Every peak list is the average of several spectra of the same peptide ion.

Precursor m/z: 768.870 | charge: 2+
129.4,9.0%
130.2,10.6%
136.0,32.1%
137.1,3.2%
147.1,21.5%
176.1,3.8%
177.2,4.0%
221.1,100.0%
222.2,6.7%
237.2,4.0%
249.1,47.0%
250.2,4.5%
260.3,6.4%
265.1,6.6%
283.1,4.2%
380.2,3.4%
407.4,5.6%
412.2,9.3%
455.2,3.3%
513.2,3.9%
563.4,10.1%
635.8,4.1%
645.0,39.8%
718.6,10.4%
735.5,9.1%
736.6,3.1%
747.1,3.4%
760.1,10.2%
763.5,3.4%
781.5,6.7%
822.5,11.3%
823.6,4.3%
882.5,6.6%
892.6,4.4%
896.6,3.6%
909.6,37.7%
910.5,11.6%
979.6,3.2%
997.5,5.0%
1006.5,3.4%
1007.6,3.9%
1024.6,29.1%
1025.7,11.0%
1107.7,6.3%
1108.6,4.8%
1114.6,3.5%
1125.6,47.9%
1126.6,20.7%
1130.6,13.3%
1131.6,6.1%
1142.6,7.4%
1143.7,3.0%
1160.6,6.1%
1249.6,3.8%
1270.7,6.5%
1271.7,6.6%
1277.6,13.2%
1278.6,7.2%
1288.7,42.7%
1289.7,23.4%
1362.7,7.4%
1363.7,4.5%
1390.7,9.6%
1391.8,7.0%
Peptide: TFYTDSSGRDFIK
Probability: 99%
Mods: none | Monoisotopic mass: 1535.7256 Da | Residues the ladder does not order: G8-D10
Annotated peaks:
ion	m/z
y1-NH3	130.2
immonium Y	136.0
y1	147.1
a2	221.1
b2	249.1
y2	260.3
y3	407.4
b3	412.2
y8^2+	455.2
b4	513.2
y10^2+	563.4
y11^2+	645.0
y12^2+	718.6
y6	735.5
y6 13C	736.6
precursor-H2O^2+	760.1
y7	822.5
y7 13C	823.6
y8-NH3	892.6
y8	909.6
y8 13C	910.5
b9-H2O	997.5
y9-H2O	1006.5
y9-NH3	1007.6
y9	1024.6
y9 13C	1025.7
y10-H2O	1107.7
y10	1125.6
y10 13C	1126.6
b10	1130.6
b10 13C	1131.6
a11	1249.6
y11-H2O	1270.7
y11-NH3	1271.7
b11	1277.6
b11 13C	1278.6
y11	1288.7
y11 13C	1289.7
a12	1362.7
b12	1390.7
b12 13C	1391.8

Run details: Derived from Zea mays. Fragmented by HCD. Fragment tolerance: 0.5 m/z.